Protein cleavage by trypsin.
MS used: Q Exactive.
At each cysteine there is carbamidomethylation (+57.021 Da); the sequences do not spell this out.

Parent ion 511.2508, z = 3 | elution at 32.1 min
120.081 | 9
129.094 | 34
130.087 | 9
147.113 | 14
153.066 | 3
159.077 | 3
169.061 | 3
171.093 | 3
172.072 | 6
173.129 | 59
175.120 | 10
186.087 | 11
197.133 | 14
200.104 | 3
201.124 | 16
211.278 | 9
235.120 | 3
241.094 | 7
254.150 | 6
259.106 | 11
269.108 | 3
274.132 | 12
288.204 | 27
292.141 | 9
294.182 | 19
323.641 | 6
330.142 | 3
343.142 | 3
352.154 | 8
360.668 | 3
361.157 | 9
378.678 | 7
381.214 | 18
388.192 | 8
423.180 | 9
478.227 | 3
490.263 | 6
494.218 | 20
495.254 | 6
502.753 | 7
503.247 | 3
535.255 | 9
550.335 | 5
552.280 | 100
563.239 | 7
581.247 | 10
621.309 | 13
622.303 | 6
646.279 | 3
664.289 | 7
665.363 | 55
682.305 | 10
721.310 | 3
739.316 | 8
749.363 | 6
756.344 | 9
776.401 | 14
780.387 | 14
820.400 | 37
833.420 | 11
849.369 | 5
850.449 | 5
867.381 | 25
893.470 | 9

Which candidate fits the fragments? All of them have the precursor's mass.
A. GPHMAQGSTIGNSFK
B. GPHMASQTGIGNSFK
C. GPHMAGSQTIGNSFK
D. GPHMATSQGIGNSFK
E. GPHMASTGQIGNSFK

Option E: GPHMASTGQIGNSFK.

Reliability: near certain
Labelled peaks: imm(F) 120.081, y1-NH3 130.087, y1 147.113, internal AS 159.077, internal GN 172.072, internal GQ 186.087, internal PH 235.120, internal GNS-H2O 241.094, internal GNS 259.106, internal HM 269.108, b3-H2O 274.132, b3 292.141, y2 294.182, b8-H2O^2+ 361.157, y3 381.214, b4 423.180, y4-NH3 478.227, b5 494.218, y4 495.254, y5-NH3 535.255, y5 552.280, b6-H2O 563.239, b6 581.247, b7-H2O 664.289, y6 665.363, b7 682.305, b8-H2O 721.310, b8 739.316, y7-NH3 776.401, y8-NH3 833.420, b9-H2O 849.369, y8 850.449, b9 867.381